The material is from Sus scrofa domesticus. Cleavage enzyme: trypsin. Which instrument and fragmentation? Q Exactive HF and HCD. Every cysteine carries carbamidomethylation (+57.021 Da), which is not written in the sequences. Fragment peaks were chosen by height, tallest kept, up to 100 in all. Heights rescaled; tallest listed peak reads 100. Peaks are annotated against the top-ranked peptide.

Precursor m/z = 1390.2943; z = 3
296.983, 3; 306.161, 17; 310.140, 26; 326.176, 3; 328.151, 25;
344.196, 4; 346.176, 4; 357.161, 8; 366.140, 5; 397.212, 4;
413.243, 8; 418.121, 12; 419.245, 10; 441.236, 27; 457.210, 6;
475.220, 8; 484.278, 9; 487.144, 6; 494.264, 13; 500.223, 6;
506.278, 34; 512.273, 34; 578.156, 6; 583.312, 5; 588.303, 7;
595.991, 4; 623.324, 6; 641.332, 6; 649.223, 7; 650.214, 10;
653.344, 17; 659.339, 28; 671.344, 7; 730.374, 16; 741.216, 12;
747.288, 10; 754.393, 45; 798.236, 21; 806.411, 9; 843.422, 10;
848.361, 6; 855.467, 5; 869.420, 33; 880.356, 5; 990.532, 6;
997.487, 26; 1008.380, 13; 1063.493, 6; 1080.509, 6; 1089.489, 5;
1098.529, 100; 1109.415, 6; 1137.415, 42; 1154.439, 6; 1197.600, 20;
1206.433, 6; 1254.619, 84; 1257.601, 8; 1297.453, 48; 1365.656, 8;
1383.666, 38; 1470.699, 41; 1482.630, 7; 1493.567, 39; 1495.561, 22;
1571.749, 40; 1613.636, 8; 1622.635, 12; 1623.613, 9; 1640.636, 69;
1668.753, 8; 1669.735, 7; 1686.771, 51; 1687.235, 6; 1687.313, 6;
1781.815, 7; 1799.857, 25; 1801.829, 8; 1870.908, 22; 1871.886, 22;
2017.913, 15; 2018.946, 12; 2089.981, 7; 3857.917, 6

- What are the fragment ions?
  306.161 y2
419.245 y3
506.278 y4
653.344 y5
754.393 y6
869.420 y7
997.487 y8
1098.529 y9
1197.600 y10
1254.619 y11
1383.666 y12
1470.699 y13
1571.749 y14
1686.771 y15
1799.857 y16
1870.908 y17
418.121 b3
578.156 b4
741.216 b5
798.236 b6
1008.380 b8
1137.415 b9
1297.453 b10
1493.567 b12
1640.636 b13
1080.509 y9-H2O
1365.656 y12-H2O
1668.753 y15-H2O
1669.735 y15-NH3
1622.635 b13-H2O
310.140 int. PTE-H2O
328.151 int. PTE
344.196 int. PVF
346.176 int. FPT
357.161 int. CPV
397.212 int. GPLE
441.236 int. PTEL
475.220 int. FPTE
500.223 int. PLEC
512.273 int. PTELA
659.339 int. PTELAF
671.344 int. PVFPTE

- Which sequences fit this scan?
  #1 CPCCYGPLECPVFPTELAFALDTSEGVTQDTFSLMR [confident]

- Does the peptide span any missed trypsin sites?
  No.

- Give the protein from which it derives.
  Collagen alpha-3(VI) chain (COL6A3, A0A8D0XST9), residues 2386 to 2421 (not unique: other genes encoding it, 39).

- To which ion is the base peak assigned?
  Ion: y9. m/z: 1098.529. Corresponds to the last 9 residues (TQDTFSLMR), charge 1+.